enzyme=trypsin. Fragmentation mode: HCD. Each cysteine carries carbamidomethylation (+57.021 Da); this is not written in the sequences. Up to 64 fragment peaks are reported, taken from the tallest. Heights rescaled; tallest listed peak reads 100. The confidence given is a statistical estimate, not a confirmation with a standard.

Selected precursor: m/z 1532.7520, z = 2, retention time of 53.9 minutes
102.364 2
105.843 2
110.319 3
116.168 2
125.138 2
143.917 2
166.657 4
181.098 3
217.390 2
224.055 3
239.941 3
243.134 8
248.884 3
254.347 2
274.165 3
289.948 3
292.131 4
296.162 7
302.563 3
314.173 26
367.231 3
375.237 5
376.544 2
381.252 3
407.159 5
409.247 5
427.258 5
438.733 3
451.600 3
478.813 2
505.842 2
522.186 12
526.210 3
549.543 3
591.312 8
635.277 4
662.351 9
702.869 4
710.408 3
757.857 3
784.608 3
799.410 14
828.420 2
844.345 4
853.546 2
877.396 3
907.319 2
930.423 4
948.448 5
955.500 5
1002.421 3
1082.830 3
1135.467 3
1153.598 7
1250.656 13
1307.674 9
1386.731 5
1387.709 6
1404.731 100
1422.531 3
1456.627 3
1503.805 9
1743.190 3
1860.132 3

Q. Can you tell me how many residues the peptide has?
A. 29 residues.

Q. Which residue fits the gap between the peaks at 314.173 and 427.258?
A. Subtraction gives 113.085, which matches the residue mass of leucine or isoleucine (L/I) (113.084).

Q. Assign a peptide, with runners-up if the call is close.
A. EIAIYQDDLEGDAQVPGPPTGVHASEISR
Confidence: 0.99

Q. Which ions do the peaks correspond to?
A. 243.134 b(2) | 292.131 YQ internal | 296.162 b(3)-H2O | 314.173 b(3) | 375.237 y(3) | 407.159 YQD internal | 409.247 b(4)-H2O | 427.258 b(4) | 522.186 YQDD internal | 591.312 y(5) | 662.351 y(6) | 702.869 y(14)++ | 799.410 y(7) | 930.423 b(8)-H2O | 955.500 y(9) | 1153.598 y(11) | 1250.656 y(12) | 1307.674 y(13) | 1386.731 y(14)-H2O | 1387.709 y(14)-NH3 | 1404.731 y(14) | 1503.805 y(15)

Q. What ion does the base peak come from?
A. The peak at m/z 1404.731 belongs to y(14), i.e. the last 14 residues (PGPPTGVHASEISR), charge 1+.

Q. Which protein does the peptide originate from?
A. Myomesin-2 (MYOM2, P54296), residues 496 to 524.

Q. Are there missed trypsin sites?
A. None present.